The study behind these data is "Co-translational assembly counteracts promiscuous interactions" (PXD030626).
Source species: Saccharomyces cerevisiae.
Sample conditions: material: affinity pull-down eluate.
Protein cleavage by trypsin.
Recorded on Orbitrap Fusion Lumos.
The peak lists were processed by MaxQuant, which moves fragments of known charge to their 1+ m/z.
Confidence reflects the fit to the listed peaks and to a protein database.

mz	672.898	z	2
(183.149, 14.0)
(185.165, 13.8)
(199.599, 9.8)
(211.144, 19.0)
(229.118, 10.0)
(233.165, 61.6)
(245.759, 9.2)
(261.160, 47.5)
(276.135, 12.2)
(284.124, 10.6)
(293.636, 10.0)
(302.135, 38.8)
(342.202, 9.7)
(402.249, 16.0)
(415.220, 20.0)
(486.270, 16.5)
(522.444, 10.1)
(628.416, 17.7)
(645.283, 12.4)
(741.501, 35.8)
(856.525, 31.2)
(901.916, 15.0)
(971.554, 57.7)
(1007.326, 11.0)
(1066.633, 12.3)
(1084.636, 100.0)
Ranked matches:
1. FLLDDLLINIR, probability 0.99
PTMs: none; Theoretical neutral mass: 1343.7813 Da; Share of listed intensity explained: 64%; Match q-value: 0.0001; Stretches of unproven order: F1-L2, N9-R11
Fragment annotation: {"402.249": "y3", "628.416": "y5", "741.501": "y6", "856.525": "y7", "971.554": "y8", "1084.636": "y9", "261.160": "b2", "1066.633": "y9-H2O", "233.165": "a2", "229.118": "internal-LD", "342.202": "internal-LLD"}